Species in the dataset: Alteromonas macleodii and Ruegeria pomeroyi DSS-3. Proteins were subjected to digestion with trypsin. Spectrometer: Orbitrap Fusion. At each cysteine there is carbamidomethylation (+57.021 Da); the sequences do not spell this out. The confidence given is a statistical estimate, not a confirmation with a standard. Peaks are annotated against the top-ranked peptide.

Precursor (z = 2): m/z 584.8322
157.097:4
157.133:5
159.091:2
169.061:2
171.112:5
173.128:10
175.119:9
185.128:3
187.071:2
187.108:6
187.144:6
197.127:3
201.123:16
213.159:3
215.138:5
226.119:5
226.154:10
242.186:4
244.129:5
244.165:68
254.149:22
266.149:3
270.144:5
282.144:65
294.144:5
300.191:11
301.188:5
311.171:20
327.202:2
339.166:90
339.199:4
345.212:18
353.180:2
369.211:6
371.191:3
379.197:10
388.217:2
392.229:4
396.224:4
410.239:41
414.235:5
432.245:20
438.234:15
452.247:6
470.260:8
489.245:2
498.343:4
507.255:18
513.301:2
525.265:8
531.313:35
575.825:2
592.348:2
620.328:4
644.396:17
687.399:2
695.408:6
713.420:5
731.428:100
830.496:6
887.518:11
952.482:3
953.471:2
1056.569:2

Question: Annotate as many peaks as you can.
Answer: 244.17 y2, 345.21 y3, 432.25 y4, 531.31 y5, 644.40 y6, 731.43 y7, 830.50 y8, 887.52 y9, 169.06 b2, 282.14 b3, 339.17 b4, 438.23 b5, 525.27 b6, 226.15 y2-H2O, 327.20 y3-H2O, 414.24 y4-H2O, 513.30 y5-H2O, 713.42 y7-H2O, 507.26 b6-H2O, 254.15 a3, 311.17 a4, 410.24 a5, 575.83 precursor-H2O²⁺, 157.10 internal GV, 171.11 internal GL, 173.13 internal SI-CO, 187.11 internal VS, 201.12 internal SI, 213.16 internal IV, 226.12 internal GVS-H2O, 244.13 internal GVS, 300.19 internal VSI

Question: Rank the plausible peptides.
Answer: (-17.03)-QGLGVSIVSTPK
Estimated confidence: 99%

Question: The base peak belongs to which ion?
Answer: The ion observed at m/z 731.428 is y7. It represents the last 7 residues (SIVSTPK), charge 1+.